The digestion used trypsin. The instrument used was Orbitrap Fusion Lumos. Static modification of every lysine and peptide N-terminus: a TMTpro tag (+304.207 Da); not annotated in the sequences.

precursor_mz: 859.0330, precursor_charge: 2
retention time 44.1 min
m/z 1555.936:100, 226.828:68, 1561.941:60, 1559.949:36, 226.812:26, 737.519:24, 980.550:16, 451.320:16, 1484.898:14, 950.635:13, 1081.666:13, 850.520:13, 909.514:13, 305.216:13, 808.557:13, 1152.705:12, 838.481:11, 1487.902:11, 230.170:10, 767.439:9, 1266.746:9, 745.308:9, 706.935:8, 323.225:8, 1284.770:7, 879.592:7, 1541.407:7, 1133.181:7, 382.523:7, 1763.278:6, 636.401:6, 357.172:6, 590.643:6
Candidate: KAAAMANK (very high, 99%)
Modifications: only the fixed ones; Molecular formula: C57[13C]21H136N14[15N]6O19S; Backbone bonds with an ion: 7 of 7; Precursor neutral mass: 1716.051 Da
Assigned peaks: intact tag = 305.22, y1 = 451.32, y3 = 636.40, b1 = 737.52, y4 = 767.44, b2 = 808.56, y5 = 838.48, parent-NH3++ = 850.52, b3 = 879.59, y6 = 909.51, b4 = 950.64, y7 = 980.55, b5 = 1081.67, b6 = 1152.71, b7 = 1266.75